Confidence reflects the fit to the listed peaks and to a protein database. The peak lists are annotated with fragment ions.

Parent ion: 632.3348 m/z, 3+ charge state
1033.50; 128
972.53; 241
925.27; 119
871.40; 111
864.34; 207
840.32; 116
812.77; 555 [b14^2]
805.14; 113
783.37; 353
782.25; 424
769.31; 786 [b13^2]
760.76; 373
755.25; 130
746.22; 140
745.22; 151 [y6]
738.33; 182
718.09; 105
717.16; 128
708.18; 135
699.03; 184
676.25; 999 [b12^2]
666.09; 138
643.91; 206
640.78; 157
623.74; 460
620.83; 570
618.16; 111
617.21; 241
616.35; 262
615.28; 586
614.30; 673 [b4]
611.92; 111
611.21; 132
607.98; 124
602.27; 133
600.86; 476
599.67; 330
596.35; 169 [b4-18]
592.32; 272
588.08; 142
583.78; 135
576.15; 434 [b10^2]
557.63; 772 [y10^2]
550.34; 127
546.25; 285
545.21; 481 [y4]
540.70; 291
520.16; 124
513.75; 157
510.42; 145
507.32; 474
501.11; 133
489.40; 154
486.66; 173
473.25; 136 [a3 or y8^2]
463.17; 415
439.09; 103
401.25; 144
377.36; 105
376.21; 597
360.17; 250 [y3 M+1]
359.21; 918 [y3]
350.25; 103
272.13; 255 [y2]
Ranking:
- [+229.1629]-PSSIPAPAEAEAWSPR (0.99)
Calculated monoisotopic mass: 1893.9788 Da
Precursor error: +2.0 ppm
Bond coverage: 6 of 15
Source protein: Interleukin-1 receptor-associated kinase 1 (IRAK1, P51617)
Neutral mass: 1893.983 Da
Order not shown by the fragments: P1-I4, P5-A6, P7-A10, E11-A12, P15-R16

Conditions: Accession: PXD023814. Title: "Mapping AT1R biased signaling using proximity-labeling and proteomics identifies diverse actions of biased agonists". The biological source of the sample is Homo sapiens. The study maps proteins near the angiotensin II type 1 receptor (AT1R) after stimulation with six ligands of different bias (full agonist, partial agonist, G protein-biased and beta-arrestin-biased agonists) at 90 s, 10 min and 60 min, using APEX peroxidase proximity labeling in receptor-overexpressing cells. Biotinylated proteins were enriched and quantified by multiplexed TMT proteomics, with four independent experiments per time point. Conditions of this sample: material: cells (streptavidin-enriched proximity-labeled proteins); genotype: doxycycline-inducible AT1R-APEX overexpression; extract: biotin-streptavidin enrichment; method: TMT multiplexed labeling, Orbitrap. For digestion, trypsin was used. The data were collected using CID fragmentation. The fragment scans are low resolution (about ±0.5 m/z).